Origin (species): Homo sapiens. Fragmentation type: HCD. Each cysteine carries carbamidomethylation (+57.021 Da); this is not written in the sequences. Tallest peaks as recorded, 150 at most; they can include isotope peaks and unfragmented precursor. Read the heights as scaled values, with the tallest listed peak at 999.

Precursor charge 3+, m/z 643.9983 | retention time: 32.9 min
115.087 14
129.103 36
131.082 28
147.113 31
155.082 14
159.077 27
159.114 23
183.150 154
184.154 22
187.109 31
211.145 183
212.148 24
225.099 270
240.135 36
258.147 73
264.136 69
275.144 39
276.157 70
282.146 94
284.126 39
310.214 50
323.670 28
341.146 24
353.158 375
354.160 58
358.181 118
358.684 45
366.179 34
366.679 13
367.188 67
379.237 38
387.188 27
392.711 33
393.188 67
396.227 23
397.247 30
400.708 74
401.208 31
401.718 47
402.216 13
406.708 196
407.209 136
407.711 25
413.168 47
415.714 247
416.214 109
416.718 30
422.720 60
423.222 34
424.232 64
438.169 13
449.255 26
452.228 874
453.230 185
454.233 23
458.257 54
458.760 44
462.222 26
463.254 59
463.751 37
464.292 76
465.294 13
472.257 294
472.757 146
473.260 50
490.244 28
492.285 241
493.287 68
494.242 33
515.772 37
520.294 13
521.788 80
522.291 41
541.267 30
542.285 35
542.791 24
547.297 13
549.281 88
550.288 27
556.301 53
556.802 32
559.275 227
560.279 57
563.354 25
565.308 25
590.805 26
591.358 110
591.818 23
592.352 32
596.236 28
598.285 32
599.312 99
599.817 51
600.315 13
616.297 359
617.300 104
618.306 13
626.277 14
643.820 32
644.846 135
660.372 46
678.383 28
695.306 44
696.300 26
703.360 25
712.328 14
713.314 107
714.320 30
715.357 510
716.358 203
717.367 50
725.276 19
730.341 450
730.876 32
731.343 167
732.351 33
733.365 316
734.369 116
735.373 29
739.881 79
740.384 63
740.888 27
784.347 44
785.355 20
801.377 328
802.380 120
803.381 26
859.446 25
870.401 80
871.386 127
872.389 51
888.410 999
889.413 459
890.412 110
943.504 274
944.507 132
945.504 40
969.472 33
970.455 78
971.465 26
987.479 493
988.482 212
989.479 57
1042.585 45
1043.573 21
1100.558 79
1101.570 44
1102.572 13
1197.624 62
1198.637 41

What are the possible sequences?
SHQVPPSPLVSANGPGEEK, high

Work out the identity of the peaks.
888.410 (y9); 452.228 (b4); 715.357 (b7-H2O); 987.479 (y10); 889.413 (y9 isotope); 730.341 (y7); 353.158 (b3); 616.297 (y6); 801.377 (y8); 733.365 (b7); 472.257 (b9++); 943.504 (b9); 225.099 (b2); 415.714 (b8++); 492.285 (internal PPSPL); 559.275 (y5); 988.482 (y10 isotope); 716.358 (b7-H2O isotope); 406.708 (b8-H2O++); 453.230 (b4 isotope); 211.145 (internal PL); 731.343 (y7 isotope); 183.150 (internal PL-CO); 472.757 (b9++ isotope); 407.209 (b8-H2O++ isotope); 944.507 (b9 isotope); 871.386 (y9-NH3); 802.380 (y8 isotope); 358.181 (b7-H2O++); 734.369 (b7 isotope); 890.412 (y9 2nd isotope); 416.214 (b8++ isotope); 713.314 (y7-NH3); 617.300 (y6 isotope); 599.312 (y12++); 282.146 (internal PPS); 549.281 (b5); 521.788 (b10++); 870.401 (y9-H2O); 1100.558 (y11); 739.881 (y15++); 970.455 (y10-NH3); 258.147 (y2-H2O); 276.157 (y2); 264.136 (internal PPS-H2O); 493.287 (internal PPSPL isotope); 367.188 (b7++); 424.232 (a4); 740.384 (y15++ isotope); 1197.624 (y12); 463.254 (b9-H2O++); 354.160 (b3 isotope); 560.279 (y5 isotope); 989.479 (y10 2nd isotope); 556.301 (b11-H2O++); 872.389 (y9-NH3 isotope); 599.817 (y12++ isotope); 717.367 (b7-H2O 2nd isotope); 310.214 (internal PLV); 473.260 (b9++ 2nd isotope); 413.168 (internal PGEE); 358.684 (b7-H2O++ isotope); 1101.570 (y11 isotope); 784.347 (y8-NH3); 522.291 (b10++ isotope); 1198.637 (y12 isotope); 945.504 (b9 2nd isotope); 284.126 (internal PGE); 275.144 (b5++); 463.751 (b9-H2O++ isotope); 129.103 (y1-H2O); 732.351 (y7 2nd isotope); 969.472 (y10-H2O); 494.242 (y10++); 730.876 (y15-H2O++); 556.802 (b11-H2O++ isotope); 598.285 (y6-H2O); 187.109 (internal VS); 147.113 (y1); 397.247 (internal SPLV); 541.267 (y5-H2O); 416.718 (b8++ 2nd isotope); 714.320 (y7-NH3 isotope); 735.373 (b7 2nd isotope); 323.670 (b6++); 131.082 (internal SA-CO); 159.077 (internal SA); 550.288 (b5 isotope); 740.888 (y15++ 2nd isotope); 387.188 (y3-H2O); 971.465 (y10-NH3 isotope); 462.222 (y4); 590.805 (y12-NH3++); 803.381 (y8 2nd isotope); 407.711 (b8-H2O++ 2nd isotope); 565.308 (b11++); 341.146 (internal GPGE); 212.148 (internal PL isotope); 454.233 (b4 2nd isotope); 159.114 (internal VS-CO); 591.818 (b12-H2O++); 184.154 (internal PL-CO isotope); 785.355 (y8-NH3 isotope); 155.082 (internal GP); 712.328 (y7-H2O); 618.306 (y6 2nd isotope); 600.315 (y12++ 2nd isotope); 1102.572 (y11 2nd isotope)

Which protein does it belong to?
Homer protein homolog 3 (HOMER3, Q9NSC5), residues 135 to 153.

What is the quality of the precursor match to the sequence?
The calculated m/z equals 643.9937; accordingly, the error equals +7.2 ppm.